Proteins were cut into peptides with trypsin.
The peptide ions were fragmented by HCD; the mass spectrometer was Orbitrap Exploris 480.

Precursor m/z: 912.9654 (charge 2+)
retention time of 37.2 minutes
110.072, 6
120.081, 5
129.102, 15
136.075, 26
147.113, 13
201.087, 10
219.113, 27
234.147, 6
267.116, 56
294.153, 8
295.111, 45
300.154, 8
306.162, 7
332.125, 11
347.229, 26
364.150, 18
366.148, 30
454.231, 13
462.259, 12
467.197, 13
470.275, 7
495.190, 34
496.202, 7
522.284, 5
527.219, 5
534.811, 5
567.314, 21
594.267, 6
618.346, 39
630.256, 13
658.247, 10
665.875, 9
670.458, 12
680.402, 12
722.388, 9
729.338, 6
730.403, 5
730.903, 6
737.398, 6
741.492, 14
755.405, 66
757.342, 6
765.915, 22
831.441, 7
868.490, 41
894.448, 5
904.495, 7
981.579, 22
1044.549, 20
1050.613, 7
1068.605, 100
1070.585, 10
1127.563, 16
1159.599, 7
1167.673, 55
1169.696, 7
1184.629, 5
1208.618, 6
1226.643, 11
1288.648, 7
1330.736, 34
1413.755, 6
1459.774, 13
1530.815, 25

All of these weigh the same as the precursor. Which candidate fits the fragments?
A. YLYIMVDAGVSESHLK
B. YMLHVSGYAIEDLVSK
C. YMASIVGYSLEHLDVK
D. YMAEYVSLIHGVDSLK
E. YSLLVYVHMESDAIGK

The answer is D. For the b and y ions, the match counts are 2 for A, 6 for B, 8 for C, 18 for D and 2 for E.

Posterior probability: 99%
Annotated peaks: 147.11 (y1), 347.23 (y3), 462.26 (y4), 618.35 (y6), 755.41 (y7), 868.49 (y8), 981.58 (y9), 1068.61 (y10), 534.81 (y10++), 1167.67 (y11), 1330.74 (y12), 665.88 (y12++), 1459.77 (y13), 1530.82 (y14), 765.92 (y14++), 295.11 (b2), 366.15 (b3), 495.19 (b4), 129.10 (y1-H2O), 737.40 (y7-H2O), 267.12 (a2), 467.20 (a4), 201.09 (internal AE), 332.13 (internal MAE), 364.15 (internal AEY), 110.07 (H immonium), 136.08 (Y immonium)